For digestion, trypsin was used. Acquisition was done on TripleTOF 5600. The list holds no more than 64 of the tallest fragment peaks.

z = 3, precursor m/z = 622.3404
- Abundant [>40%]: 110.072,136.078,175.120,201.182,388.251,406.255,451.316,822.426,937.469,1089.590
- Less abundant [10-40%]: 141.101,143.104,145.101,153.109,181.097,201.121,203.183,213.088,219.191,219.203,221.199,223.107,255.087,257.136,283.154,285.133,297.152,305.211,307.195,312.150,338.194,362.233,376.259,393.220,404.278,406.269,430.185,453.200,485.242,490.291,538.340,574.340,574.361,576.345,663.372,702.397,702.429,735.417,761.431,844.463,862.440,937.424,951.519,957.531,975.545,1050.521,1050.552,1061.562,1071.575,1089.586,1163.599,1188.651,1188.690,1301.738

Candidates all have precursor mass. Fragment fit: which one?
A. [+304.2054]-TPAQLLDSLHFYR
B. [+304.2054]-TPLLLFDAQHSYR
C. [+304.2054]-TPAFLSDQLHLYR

The answer is A, [+304.2054]-TPAQLLDSLHFYR. Matched fragment ions of the b and y series: 9 for A, 2 for B and 3 for C.

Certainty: firm
Ion assignments:
175.120	y1
485.242	y3
822.426	y6
937.469	y7
1050.552	y8
1163.599	y9
406.255	b1
574.340	b3
702.397	b4
297.152	internal PAQ
453.200	internal DSLH
110.072	H immonium
136.078	Y immonium
305.211	cleaved tag